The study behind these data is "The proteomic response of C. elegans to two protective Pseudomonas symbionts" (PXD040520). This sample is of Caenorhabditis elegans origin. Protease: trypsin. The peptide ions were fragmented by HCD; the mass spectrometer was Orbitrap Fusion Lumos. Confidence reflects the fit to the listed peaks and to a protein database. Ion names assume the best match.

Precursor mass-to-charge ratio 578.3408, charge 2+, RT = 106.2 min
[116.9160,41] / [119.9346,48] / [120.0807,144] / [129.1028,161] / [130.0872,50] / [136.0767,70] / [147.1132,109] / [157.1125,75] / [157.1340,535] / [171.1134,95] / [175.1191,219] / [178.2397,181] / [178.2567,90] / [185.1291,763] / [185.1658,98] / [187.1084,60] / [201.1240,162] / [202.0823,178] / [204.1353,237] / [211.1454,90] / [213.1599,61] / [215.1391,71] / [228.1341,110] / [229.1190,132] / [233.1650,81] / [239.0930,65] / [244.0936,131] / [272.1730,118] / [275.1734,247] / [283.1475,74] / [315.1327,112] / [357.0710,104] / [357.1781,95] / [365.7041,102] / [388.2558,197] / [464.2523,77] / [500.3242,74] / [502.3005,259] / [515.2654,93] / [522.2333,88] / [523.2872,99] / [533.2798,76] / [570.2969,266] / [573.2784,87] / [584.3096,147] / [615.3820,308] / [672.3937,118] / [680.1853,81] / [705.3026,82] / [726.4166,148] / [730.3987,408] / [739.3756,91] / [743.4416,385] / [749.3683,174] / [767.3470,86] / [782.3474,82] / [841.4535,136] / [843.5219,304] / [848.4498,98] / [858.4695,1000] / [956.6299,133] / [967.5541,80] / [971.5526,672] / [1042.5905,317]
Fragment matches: 147.1132 is y1 | 204.1353 is y2 | 275.1734 is y3 | 388.2558 is y4 | 502.3005 is y5 | 615.3820 is y6 | 743.4416 is y7 | 858.4695 is y8 | 971.5526 is y9 | 1042.5905 is y10 | 185.1291 is b2 | 129.1028 is y1-H2O | 130.0872 is y1-NH3 | 187.1084 is y2-NH3 | 726.4166 is y7-NH3 | 523.2872 is b5-H2O | 157.1340 is a2 | 201.1240 is internal ID-CO | 228.1341 is internal LN | 229.1190 is internal ID | 244.0936 is internal DQ | 357.1781 is internal IDQ
Candidates:
1. LAIDQLNLAGK (99%)
Theoretical neutral mass: 1154.6659 Da
Share of listed intensity explained: 56%
Bonds covered: 10 of 10
Protein's organism: Caenorhabditis elegans
Order not shown by the fragments: none